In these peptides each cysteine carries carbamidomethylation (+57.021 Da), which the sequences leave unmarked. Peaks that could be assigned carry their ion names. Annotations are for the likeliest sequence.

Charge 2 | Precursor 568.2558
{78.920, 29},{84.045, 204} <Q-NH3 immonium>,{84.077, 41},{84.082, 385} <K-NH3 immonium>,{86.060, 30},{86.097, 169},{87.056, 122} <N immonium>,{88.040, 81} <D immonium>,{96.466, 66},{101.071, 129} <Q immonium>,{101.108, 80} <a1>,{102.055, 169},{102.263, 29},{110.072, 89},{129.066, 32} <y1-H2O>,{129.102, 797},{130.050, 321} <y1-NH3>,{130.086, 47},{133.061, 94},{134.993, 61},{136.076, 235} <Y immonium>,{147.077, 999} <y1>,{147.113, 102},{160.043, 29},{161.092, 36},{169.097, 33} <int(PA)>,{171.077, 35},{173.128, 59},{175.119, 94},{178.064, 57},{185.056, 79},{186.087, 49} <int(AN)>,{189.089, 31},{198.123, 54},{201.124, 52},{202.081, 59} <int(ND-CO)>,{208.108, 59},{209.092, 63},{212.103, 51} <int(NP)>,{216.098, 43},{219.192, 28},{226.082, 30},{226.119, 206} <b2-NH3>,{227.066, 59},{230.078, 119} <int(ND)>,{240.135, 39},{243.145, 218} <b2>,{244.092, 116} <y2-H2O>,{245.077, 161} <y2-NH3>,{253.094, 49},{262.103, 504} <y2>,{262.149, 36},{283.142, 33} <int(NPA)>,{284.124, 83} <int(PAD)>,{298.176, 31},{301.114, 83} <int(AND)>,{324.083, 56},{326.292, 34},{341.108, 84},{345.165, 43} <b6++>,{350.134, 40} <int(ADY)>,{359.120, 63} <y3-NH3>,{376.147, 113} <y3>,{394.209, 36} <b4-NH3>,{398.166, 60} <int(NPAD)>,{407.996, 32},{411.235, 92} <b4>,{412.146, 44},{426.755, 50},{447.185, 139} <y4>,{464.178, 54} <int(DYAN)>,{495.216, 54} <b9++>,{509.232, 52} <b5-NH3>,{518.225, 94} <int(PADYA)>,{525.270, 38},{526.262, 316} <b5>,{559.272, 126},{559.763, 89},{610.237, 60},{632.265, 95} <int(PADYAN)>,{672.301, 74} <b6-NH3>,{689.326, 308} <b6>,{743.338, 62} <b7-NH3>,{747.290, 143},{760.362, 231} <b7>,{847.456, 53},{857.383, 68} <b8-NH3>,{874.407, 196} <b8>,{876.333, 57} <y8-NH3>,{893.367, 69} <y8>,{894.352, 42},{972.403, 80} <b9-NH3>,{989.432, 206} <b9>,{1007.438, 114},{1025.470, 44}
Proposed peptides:
#1 KNPADYANDQ - 0.99
Modifications: none | Formula: C47H70N14O19 | Monoisotopic mass: 1134.4942 Da | Precursor error: +2.5 ppm | Bonds covered: 7 of 9 | Stretches of unproven order: K1-N2, P3-A4

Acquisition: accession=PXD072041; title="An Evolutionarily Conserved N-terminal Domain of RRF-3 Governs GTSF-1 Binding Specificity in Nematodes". Species in the dataset: Caenorhabditis briggsae and Pristionchus pacificus. Experimental condition: material: whole animals (gravid adults); genotype: wild type; treatment: IgG control (rabbit IgG); time: adult; extract: immunoprecipitation. Digested with trypsin. Instrument and fragmentation method: Q Exactive Plus, HCD.